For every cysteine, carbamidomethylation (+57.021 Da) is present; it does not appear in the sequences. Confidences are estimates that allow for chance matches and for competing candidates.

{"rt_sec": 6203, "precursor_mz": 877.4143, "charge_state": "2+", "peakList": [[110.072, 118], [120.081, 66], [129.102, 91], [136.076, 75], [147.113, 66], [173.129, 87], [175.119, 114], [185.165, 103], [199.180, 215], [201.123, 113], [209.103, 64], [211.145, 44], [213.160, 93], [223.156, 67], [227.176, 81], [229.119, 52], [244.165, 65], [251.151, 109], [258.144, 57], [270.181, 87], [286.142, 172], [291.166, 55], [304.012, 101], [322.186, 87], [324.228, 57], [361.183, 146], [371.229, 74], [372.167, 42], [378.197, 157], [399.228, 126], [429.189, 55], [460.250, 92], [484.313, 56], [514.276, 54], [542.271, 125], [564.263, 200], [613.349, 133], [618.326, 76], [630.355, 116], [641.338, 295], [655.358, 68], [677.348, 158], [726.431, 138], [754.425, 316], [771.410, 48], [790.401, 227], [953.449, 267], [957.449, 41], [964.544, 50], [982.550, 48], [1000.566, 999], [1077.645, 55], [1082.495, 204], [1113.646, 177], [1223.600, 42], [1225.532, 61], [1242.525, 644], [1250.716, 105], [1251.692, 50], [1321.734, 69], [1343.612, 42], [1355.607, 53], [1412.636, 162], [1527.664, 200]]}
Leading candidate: ILN[+0.9840]GICEYCGIVGER
Match confidence: confident, 99%
PTMs: deamidation on N3 | Formula: C74H120N20O25S2 | Cleavages seen: 10 of 14 | Neutral mass: 1752.814 Da
Identified fragments:
136.076 → immonium Y
175.119 → y1
199.180 → a2
227.176 → b2
270.181 → internal-GIV
286.142 → internal-LN[+0.9840]G
361.183 → y3
371.229 → a4
399.228 → b4
460.250 → y4
630.355 → y6
953.449 → y8
1082.495 → y9
1242.525 → y10
1355.607 → y11
1412.636 → y12
1527.664 → y13

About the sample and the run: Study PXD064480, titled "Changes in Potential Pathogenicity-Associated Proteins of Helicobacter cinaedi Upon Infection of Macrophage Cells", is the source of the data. Organism(s): Helicobacter cinaedi CCUG 18818 = ATCC BAA-847. Recorded for this sample: strain: ATCC BAA-847. The protease used was trypsin. Instrument used: Q Exactive HF.